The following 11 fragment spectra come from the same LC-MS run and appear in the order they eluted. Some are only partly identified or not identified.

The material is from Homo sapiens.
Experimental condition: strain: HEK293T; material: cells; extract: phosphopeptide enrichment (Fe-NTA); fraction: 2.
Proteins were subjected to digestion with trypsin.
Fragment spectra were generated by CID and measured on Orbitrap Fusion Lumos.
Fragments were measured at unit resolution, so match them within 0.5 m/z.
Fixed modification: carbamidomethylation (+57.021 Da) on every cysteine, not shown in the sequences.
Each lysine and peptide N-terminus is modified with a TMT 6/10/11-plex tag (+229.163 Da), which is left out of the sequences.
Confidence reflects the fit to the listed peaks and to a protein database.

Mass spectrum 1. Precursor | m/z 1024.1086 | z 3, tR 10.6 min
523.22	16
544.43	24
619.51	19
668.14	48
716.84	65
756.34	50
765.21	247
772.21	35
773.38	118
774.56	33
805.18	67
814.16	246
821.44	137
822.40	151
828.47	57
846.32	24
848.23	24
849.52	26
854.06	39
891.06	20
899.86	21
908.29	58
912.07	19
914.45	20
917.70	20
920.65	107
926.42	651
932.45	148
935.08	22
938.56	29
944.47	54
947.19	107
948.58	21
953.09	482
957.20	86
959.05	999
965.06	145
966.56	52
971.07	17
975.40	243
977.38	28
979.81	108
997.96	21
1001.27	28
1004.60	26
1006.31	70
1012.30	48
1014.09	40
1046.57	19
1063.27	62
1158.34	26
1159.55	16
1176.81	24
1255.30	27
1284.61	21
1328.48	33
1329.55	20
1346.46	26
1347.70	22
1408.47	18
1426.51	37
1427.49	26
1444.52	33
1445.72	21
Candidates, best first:
* SHS(+79.97)GTS(+79.97)PDNTAPPPPPPRPQPSHS(+79.97)R (prob. 0.20)
* SHS(+79.97)GTS(+79.97)PDNTAPPPPPPRPQPS(+79.97)HSR (prob. 0.20)
* S(+79.97)HSGTS(+79.97)PDNTAPPPPPPRPQPSHS(+79.97)R (prob. 0.15)
* S(+79.97)HSGTS(+79.97)PDNTAPPPPPPRPQPS(+79.97)HSR (prob. 0.15)
* another sequence or form (prob. 0.30)
Ion assignments for the first candidate: 814.16 [y14(2+)], 849.52 [y15(2+)], 899.86 [y16(2+)], 957.20 [y17(2+)], 1063.27 [y19(2+)], 1158.34 [b8], 1444.52 [b11], 773.38 [y6-H2O], 1176.81 [y22-H3PO4(2+)], 1328.48 [y24-H3PO4(2+)], 523.22 [b3-H3PO4], 848.23 [b6-H3PO4], 1346.46 [b11-H3PO4], 1426.51 [b11-H2O], 965.06 [b17-H3PO4(2+)], 765.21 [y14-H3PO4(2+) or y13(2+)], 774.56 [y6-H2O M+1]

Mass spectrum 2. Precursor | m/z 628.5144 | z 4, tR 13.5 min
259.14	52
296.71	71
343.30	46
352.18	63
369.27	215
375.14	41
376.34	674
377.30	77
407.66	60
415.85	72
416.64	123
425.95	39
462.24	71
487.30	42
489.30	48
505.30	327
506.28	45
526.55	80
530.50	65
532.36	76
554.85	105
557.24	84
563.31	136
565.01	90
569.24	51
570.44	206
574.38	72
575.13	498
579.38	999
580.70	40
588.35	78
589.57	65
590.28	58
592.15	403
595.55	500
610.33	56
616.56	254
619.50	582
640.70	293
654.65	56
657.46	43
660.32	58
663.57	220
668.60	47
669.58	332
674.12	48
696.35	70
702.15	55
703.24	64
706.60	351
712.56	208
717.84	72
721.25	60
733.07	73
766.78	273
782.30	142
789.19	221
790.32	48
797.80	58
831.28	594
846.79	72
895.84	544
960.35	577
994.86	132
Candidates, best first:
* KAES(+79.97)S(+79.97)S(+79.97)DEEEESEK (prob. 0.95)
Theoretical neutral mass: 2510.0360 Da; Bonds covered: 7 of 13; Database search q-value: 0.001; Residues the ladder does not order: K1-D7
Ion assignments: 376.34 [y1], 505.30 [y2], 592.15 [y3], 721.25 [y4], 554.85 [y7(2+)], 766.78 [b8(2+)], 831.28 [b9(2+)], 895.84 [b10(2+)], 960.35 [b11(2+)], 487.30 [y2-H2O], 574.38 [y3-H2O], 717.84 [b8-H3PO4(2+)], 782.30 [b9-H3PO4(2+)], 846.79 [b10-H3PO4(2+)], 994.86 [b12-H2O(2+)], 377.30 [y1 M+1], 506.28 [y2 M+1]

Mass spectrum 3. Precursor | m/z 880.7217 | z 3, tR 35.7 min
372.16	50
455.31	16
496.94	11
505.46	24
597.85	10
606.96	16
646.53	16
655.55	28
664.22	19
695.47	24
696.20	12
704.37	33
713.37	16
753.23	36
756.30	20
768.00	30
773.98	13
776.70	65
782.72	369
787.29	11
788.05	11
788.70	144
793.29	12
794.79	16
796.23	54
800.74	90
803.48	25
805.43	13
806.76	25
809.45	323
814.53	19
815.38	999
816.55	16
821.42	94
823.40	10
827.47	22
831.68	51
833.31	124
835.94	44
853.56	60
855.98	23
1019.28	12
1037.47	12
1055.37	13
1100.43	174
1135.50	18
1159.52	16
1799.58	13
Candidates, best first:
* RKPS(+79.97)TS(+79.97)DDS(+79.97)DSNFEK (prob. 0.30)
* RKPS(+79.97)TS(+79.97)DDSDS(+79.97)NFEK (prob. 0.25)
* RKPS(+79.97)T(+79.97)SDDS(+79.97)DSNFEK (prob. 0.15)
* RKPS(+79.97)T(+79.97)SDDSDS(+79.97)NFEK (prob. 0.10)
* another sequence or form (prob. 0.20)
Ion assignments for the first candidate: 505.46 [y2], 853.56 [y5], 1135.50 [y7], 372.16 [b2(2+)], 753.23 [b8(2+)], 1037.47 [y7-H3PO4], 1799.58 [y13-H3PO4], 704.37 [b8-H3PO4(2+)]

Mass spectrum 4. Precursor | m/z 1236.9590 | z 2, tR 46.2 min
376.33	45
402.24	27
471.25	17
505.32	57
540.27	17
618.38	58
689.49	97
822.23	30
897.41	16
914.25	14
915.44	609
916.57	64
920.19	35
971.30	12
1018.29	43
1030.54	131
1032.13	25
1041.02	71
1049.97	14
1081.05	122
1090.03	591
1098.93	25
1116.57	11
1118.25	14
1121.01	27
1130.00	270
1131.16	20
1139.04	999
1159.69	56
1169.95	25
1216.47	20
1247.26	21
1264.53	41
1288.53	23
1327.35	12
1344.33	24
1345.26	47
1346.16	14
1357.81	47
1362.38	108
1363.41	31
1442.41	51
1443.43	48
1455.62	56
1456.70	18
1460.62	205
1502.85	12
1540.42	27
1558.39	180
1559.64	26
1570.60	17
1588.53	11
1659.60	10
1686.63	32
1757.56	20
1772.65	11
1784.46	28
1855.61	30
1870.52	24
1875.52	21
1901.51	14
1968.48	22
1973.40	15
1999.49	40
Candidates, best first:
* TAS(+79.97)S(+79.97)S(+79.97)DS(+79.97)EEDPEALEK (prob. 0.80)
* T(+79.97)ASS(+79.97)S(+79.97)DS(+79.97)EEDPEALEK (prob. 0.10)
* T(+79.97)AS(+79.97)S(+79.97)SDS(+79.97)EEDPEALEK (prob. 0.05)
Ion assignments for the first candidate: 376.33 [y1], 505.32 [y2], 618.38 [y3], 689.49 [y4], 915.44 [y6], 1030.54 [y7], 1159.69 [y8], 1288.53 [y9], 1455.62 [y10], 402.24 [b2], 1018.29 [b6], 1558.39 [b10], 1784.46 [b12], 1855.61 [b13], 1968.48 [b14], 1357.81 [y10-H3PO4], 471.25 [b3-H3PO4], 920.19 [b6-H3PO4], 1216.47 [b8-H3PO4], 1345.26 [b9-H3PO4], 1540.42 [b10-H2O], 1686.63 [b12-H3PO4], 1757.56 [b13-H3PO4], 1870.52 [b14-H3PO4], 916.57 [y6 M+1], 1346.16 [b9-H3PO4 M+1], 1456.70 [y10 M+1]

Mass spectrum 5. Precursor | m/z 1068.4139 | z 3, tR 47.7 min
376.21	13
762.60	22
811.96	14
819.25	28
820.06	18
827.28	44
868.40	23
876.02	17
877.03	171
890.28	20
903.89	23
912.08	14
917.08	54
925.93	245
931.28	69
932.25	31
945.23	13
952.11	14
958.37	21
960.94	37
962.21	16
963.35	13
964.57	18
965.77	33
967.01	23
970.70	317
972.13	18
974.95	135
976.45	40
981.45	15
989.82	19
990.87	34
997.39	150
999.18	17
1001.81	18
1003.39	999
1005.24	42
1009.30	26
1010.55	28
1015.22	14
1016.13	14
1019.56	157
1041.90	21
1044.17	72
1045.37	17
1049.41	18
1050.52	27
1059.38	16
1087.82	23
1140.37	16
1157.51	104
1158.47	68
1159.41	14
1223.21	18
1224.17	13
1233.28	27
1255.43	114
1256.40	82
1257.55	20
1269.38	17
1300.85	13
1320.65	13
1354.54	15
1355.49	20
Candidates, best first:
* CQTAEADS(+79.97)ES(+79.97)DHEVPEPES(+79.97)EMK (prob. 0.95)
Theoretical neutral mass: 3202.2204 Da; Bonds covered: 3 of 21; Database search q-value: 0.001; Residues the ladder does not order: C1-D7, S8-S10, D11-V14, P15-K22
Ion assignments: 1255.43 [y8], 868.40 [y12(2+)], 1005.24 [b7], 974.95 [b14(2+)], 931.28 [y6-H3PO4], 925.93 [b14-H3PO4(2+)], 965.77 [b14-H2O(2+)], 1157.51 [y16(2+) or y8-H3PO4], 1256.40 [y8 M+1]

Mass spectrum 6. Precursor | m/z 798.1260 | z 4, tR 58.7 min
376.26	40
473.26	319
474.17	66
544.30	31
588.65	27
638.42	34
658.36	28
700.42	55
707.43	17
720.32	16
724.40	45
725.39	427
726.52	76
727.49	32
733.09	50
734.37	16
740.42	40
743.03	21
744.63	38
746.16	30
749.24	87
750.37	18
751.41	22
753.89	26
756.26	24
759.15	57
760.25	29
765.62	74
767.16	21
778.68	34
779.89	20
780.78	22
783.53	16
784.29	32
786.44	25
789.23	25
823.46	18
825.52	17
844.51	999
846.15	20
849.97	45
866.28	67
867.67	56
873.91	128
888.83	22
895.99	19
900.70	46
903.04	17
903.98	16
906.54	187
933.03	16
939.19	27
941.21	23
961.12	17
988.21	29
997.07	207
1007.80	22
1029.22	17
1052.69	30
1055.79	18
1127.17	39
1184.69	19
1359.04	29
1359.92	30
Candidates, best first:
* PSTPIPPQEGEEVGESS(+79.97)EEQDNAPK (prob. 0.55)
* PSTPIPPQEGEEVGES(+79.97)SEEQDNAPK (prob. 0.35)
Ion assignments for the first candidate: 376.26 [y1], 473.26 [y2], 544.30 [y3], 849.97 [y13(2+)], 725.39 [b5], 751.41 [y12-H3PO4(2+)], 873.91 [b23-H3PO4(3+)], 474.17 [y2 M+1], 726.52 [b5 M+1]

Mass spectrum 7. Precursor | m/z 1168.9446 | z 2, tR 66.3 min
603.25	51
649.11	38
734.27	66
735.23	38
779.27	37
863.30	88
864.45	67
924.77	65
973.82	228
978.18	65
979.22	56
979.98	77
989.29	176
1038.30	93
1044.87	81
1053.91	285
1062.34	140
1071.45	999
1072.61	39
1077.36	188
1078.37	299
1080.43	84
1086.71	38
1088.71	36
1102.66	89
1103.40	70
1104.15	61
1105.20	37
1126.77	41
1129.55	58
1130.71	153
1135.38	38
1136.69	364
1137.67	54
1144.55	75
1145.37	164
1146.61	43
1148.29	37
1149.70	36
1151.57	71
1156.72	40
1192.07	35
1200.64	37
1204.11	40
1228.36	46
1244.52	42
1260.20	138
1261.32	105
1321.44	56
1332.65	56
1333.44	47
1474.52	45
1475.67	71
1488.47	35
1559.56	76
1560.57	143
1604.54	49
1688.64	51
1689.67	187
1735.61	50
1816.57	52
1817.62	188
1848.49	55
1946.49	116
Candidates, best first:
* EMLMEDVGS(+79.97)EEEQEEED (prob. 0.90)
Theoretical neutral mass: 2335.8800 Da; Bonds covered: 8 of 16; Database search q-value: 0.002; Residues the ladder does not order: E1-L3, G8-E11, E14-D17
Ion assignments: 649.11 [y5], 1260.20 [y10], 1474.52 [y12], 603.25 [b3], 734.27 [b4], 863.30 [b5], 978.18 [b6], 1077.36 [b7], 1559.56 [b11], 1688.64 [b12], 1816.57 [b13], 1332.65 [b10-H3PO4], 735.23 [b4 M+1]

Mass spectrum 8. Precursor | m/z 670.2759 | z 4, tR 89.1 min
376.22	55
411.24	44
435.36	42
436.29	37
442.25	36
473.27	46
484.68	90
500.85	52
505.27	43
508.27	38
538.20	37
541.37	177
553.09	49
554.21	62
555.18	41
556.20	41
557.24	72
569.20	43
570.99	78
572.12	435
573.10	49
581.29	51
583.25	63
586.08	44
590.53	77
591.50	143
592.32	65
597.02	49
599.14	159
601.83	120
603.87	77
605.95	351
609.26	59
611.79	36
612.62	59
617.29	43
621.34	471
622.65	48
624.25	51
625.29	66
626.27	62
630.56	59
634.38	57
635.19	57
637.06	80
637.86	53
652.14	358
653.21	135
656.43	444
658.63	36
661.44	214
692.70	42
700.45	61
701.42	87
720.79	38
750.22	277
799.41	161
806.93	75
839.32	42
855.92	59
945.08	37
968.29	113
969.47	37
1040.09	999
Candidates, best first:
* ESYTEEIVS(+79.97)EAES(+79.97)HVSGIS(+79.97)R (prob. 0.40)
* ESYTEEIVS(+79.97)EAES(+79.97)HVS(+79.97)GISR (prob. 0.30)
* ESYTEEIVS(+79.97)EAESHVS(+79.97)GIS(+79.97)R (prob. 0.10)
* another sequence or form (prob. 0.20)
Ion assignments for the first candidate: 599.14 [y5], 601.83 [y10(2+)], 799.41 [y13(2+)], 855.92 [y14(2+)], 609.26 [b3], 839.32 [b5], 968.29 [b6], 484.68 [b6(2+)], 541.37 [b7(2+)], 1040.09 [b15(2+)], 750.22 [y12(2+) or y13-H3PO4(2+)], 969.47 [b6 M+1]

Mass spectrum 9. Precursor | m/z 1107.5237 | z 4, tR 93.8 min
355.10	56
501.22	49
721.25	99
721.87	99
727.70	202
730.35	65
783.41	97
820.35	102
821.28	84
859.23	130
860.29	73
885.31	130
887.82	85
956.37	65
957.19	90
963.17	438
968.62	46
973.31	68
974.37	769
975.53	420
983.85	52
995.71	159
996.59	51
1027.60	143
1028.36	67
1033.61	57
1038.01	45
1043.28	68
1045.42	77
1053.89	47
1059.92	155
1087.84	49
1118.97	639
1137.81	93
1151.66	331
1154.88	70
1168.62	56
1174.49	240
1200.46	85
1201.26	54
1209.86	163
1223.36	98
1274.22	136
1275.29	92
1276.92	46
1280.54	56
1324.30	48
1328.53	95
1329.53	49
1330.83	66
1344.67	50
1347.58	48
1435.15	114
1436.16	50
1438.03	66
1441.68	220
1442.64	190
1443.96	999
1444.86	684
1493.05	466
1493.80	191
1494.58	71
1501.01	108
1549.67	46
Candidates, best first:
* EAATQEDPEQLPELEAHGVSES(+79.97)EGEERPVAEEEILLR selected as M+2 (prob. 0.80)
* EAATQEDPEQLPELEAHGVS(+79.97)ESEGEERPVAEEEILLR selected as M+2 (prob. 0.20)
Ion assignments for the first candidate: 1168.62 [y10], 727.70 [y12(2+)], 820.35 [y14(2+)], 968.62 [y16(2+)], 1223.36 [y21(2+)], 1443.96 [y25(2+)], 963.17 [y25(3+)], 1493.05 [y26(2+)], 995.71 [y26(3+)], 501.22 [b3], 730.35 [b5], 859.23 [b6], 974.37 [b7], 1200.46 [b9], 1328.53 [b10], 1441.68 [b11], 721.25 [b11(2+)], 1059.92 [b17(2+)], 1087.84 [b18(2+)], 1137.81 [b19(2+)], 983.85 [y17-H3PO4(2+)], 1174.49 [y21-H3PO4(2+)], 1209.86 [y22-H3PO4(2+)], 1274.22 [y23-H3PO4(2+)], 1330.83 [y24-H3PO4(2+)], 1435.15 [y25-H2O(2+)], 956.37 [b7-H2O], 1280.54 [b22-H3PO4(2+)], 1344.67 [b23-H3PO4(2+)], 1438.03 [b25-H3PO4(2+)], 1053.89 [b27-H3PO4(3+)], 1118.97 [y29(3+) or b28(3+)], 860.29 [b6 M+1], 975.53 [b7 M+1], 1329.53 [b10 M+1], 1442.64 [b11 M+1]

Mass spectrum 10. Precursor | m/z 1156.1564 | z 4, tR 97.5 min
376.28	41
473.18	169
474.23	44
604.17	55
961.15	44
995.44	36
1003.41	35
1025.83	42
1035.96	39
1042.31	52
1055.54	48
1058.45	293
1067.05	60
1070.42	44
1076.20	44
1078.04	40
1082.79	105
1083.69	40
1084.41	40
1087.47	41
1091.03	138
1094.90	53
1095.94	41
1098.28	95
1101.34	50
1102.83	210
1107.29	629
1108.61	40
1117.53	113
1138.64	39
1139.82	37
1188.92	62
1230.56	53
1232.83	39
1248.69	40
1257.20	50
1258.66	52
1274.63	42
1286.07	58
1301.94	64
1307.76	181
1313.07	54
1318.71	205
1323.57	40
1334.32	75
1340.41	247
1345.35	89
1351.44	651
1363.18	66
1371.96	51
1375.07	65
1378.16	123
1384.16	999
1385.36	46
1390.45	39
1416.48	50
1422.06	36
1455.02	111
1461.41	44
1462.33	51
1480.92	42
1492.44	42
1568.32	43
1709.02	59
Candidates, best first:
* DWEDDS(+79.97)DEDMS(+79.97)NFDRFS(+79.97)EDSQDS(+79.97)DDEKMPDLE (prob. 0.25)
* DWEDDS(+79.97)DEDMS(+79.97)NFDRFSEDS(+79.97)QDS(+79.97)DDEKMPDLE (prob. 0.25)
* DWEDDS(+79.97)DEDMSNFDRFS(+79.97)EDS(+79.97)QDS(+79.97)DDEKMPDLE (prob. 0.25)
* DWEDDS(+79.97)DEDMS(+79.97)NFDRFS(+79.97)EDS(+79.97)QDSDDEKMPDLE (prob. 0.20)
Ion assignments for the first candidate: 376.28 [y3], 473.18 [y4], 604.17 [y5], 1455.02 [y21(2+)], 1416.48 [b9], 1345.35 [b18(2+)], 1709.02 [b24(2+)], 1340.41 [b27(3+)], 1384.16 [b28(3+)], 1461.41 [b21-H3PO4(2+)], 1307.76 [b27-H3PO4(3+)], 1351.44 [b28-H3PO4(3+)], 1378.16 [b28-H2O(3+) or b28-NH3(3+)], 474.23 [y4 M+1]

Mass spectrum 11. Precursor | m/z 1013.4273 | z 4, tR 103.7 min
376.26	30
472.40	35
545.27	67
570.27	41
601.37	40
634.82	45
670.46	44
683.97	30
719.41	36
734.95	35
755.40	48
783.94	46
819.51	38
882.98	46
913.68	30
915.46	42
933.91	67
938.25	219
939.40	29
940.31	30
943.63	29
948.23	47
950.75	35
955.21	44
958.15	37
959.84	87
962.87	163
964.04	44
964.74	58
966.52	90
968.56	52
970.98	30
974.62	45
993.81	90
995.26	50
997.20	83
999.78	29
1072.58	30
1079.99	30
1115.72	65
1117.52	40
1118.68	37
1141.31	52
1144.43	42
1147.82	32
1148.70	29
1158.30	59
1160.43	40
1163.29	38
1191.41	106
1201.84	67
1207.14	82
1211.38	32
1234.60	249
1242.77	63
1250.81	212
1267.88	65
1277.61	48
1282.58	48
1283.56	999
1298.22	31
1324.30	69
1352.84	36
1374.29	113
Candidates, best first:
* SLDPLGS(+79.97)EEEAEASEDDS(+79.97)LHLLGGGGRDSEEEM(+15.99)LA selected as M+1 (prob. 0.40)
* SLDPLGS(+79.97)EEEAEASEDDSLHLLGGGGRDS(+79.97)EEEM(+15.99)LA selected as M+1 (prob. 0.25)
* SLDPLGS(+79.97)EEEAEAS(+79.97)EDDSLHLLGGGGRDSEEEM(+15.99)LA selected as M+1 (prob. 0.20)
* another sequence or form (prob. 0.15)
Ion assignments for the first candidate: 1207.14 [y22(2+)], 545.27 [b3], 755.40 [b5], 1283.56 [b33(3+)], 993.81 [b17-H3PO4(2+)], 1191.41 [y11-H2O or b31(3+)], 1250.81 [b20(2+) or b33-H3PO4(3+)]